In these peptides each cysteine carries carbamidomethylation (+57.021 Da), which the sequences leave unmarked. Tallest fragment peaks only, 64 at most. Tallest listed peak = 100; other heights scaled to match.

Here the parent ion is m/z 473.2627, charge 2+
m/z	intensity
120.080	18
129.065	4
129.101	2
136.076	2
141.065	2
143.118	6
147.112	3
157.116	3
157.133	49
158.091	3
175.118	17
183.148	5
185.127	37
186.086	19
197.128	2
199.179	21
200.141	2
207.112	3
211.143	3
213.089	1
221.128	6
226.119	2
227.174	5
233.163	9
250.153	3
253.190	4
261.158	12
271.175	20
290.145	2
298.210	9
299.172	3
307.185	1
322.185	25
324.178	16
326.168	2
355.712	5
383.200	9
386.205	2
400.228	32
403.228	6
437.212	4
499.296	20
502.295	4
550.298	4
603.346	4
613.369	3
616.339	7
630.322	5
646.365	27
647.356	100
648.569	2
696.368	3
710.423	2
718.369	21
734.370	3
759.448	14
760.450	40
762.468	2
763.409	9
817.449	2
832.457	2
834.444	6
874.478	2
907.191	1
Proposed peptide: AGGLPLDFR (confident)
PTMs: none
Chemical formula: C43H68N12O12
Theoretical neutral mass: 944.5080 Da
Explained intensity: 43%
Bonds covered: 8 of 8
Source protein: Stress-activated map kinase-interacting protein 1 homolog (sinh-1, Q9NA80)
Taxon: Caenorhabditis elegans
Precursor neutral mass: 944.511 Da
Interpreted peaks: imm. F 120.08, b2+ 129.07, a3+ 158.09, y1+ 175.12, int. LP-CO 183.15, b3+ 186.09, int. LP 211.14, a4+ 271.18, b4+ 299.17, y2+ 322.19, y5++ 324.18, int. PLD 326.17, y7-H2O++ 400.23, y3+ 437.21, y4+ 550.30, y5-NH3+ 630.32, y5+ 647.36, y7+ 817.45, y8+ 874.48

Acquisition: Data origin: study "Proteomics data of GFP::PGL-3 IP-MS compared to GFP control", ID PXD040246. The sample originates from Caenorhabditis elegans. Experimental condition: material: embryos; treatment: heat stress (26 °C); extract: GFP-Trap immunoprecipitation. enzyme=trypsin. Spectra were acquired by HCD fragmentation; the instrument was Orbitrap Exploris 480.